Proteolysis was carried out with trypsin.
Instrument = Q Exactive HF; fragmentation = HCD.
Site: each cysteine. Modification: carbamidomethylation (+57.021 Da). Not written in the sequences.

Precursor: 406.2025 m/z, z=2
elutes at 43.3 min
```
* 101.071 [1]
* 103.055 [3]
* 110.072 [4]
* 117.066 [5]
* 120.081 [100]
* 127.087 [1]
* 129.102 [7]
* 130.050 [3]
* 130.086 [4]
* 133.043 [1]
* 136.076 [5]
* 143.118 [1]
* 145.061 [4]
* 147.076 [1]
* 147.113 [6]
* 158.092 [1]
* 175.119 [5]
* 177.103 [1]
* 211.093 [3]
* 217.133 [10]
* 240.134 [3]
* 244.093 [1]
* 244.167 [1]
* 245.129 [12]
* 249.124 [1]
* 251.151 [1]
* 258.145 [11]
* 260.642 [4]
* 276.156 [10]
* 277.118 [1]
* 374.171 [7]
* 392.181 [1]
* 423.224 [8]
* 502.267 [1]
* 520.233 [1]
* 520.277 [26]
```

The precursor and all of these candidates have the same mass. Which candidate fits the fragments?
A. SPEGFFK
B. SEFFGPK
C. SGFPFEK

C

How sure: high
Peaks accounted for: 117.07 a2, 120.08 imm F, 129.10 y1-H2O, 130.09 y1-NH3, 145.06 b2, 147.11 y1, 217.13 internal-FP-CO, 245.13 internal-FP, 249.12 internal-FE-CO, 258.15 y2-H2O, 260.64 y4^2, 276.16 y2, 277.12 internal-FE, 374.17 internal-PFE, 423.22 y3, 502.27 y4-H2O, 520.28 y4